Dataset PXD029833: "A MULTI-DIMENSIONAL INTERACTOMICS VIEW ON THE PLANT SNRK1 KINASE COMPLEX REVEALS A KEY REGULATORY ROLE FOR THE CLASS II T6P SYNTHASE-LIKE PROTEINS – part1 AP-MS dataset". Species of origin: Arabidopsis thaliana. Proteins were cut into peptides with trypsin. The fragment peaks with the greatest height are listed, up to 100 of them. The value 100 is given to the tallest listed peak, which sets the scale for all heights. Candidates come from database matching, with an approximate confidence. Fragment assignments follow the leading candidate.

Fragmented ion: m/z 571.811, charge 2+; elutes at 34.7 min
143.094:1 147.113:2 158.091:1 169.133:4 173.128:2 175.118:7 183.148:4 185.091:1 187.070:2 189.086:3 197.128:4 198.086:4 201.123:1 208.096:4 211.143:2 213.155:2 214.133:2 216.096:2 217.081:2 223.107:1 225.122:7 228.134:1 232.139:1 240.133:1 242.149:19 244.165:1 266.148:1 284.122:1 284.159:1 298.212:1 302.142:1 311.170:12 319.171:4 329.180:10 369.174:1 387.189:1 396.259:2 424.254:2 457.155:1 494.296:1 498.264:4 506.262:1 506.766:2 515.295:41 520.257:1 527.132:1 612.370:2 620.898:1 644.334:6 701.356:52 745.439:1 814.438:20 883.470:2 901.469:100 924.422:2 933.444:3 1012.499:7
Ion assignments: y1-NH3 = 158.091; int(PV-CO) = 169.133; int(SI-CO) = 173.128; y1 = 175.118; int(GE) = 187.070; int(PV) = 197.128; int(QS-H2O) = 198.086; int(SI) = 201.123; int(QS) = 216.096; b2-NH3 = 225.122; y2 = 232.139; b2 = 242.149; int(PVS-H2O) = 266.148; int(GEP) = 284.122; int(PVS) = 284.159; y3-NH3 = 302.142; b3-H2O = 311.170; y3 = 319.171; b3 = 329.180; b4-H2O = 424.254; y5-NH3 = 498.264; y10-H2O²⁺ = 506.262; y5 = 515.295; y6 = 644.334; y7 = 701.356; y8 = 814.438; y9 = 901.469; y10-NH3 = 1012.499
Proposed peptide: LQSIGEPVSGR
Certainty: 0.99
Mods: none; Chemical formula: C48H83N15O17; Backbone bonds with an ion: 8 of 10; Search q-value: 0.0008; Observed mass: 1141.607 Da; Specificity: one end was not made by the enzyme; Order taken from the database: L1-Q2, P7-V8